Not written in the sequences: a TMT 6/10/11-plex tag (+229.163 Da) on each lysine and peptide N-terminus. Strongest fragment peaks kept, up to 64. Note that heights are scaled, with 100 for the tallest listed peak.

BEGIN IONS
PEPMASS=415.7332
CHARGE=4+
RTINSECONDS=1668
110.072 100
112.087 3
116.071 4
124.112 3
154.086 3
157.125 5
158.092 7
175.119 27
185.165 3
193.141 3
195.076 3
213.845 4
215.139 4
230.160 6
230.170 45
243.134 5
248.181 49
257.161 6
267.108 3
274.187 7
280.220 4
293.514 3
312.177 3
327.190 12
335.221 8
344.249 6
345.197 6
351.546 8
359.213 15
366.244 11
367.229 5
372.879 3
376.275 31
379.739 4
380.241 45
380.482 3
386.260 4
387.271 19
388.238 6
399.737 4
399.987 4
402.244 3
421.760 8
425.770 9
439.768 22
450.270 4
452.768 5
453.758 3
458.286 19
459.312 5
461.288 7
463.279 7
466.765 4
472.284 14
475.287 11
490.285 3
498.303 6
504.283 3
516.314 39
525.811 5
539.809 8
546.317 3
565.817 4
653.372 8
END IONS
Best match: KGDM(+15.99)THELVR
Chance of being right: 0.99
Other possibilities: none found
PTMs: oxidation on M4; Precursor error: -8.6 ppm; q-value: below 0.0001; Protein's organism: Equus caballus; Observed mass: 1658.904 Da; Stretches of unproven order: K1-D3
Ion assignments: [(110.072, "immonium H"), (112.087, "immonium R-NH3"), (158.092, "y1-NH3"), (175.119, "y1"), (215.139, "internal-EL-CO"), (230.170, "intact tag"), (243.134, "internal-EL"), (257.161, "y2-NH3"), (267.108, "internal-HE"), (274.187, "y2"), (327.190, "y5++"), (380.241, "b3++"), (387.271, "y3"), (399.737, "parent-CH4SO++++"), (399.987, "parent-CH4SO++++ M+1"), (453.758, "b4++"), (498.303, "y4-H2O"), (504.283, "b5++"), (516.314, "y4"), (653.372, "y5")]

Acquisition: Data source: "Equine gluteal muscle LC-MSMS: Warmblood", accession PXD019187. Taxon: Equus caballus. The sample: strain: Warmblood; material: gluteus medius muscle; mixed groups: myofibrillar myopathy and control horses in one TMT10 set; extract: RIPA buffer protein extract, tryptic peptides. Proteins were cut into peptides with trypsin. Source instrument: Q Exactive HF.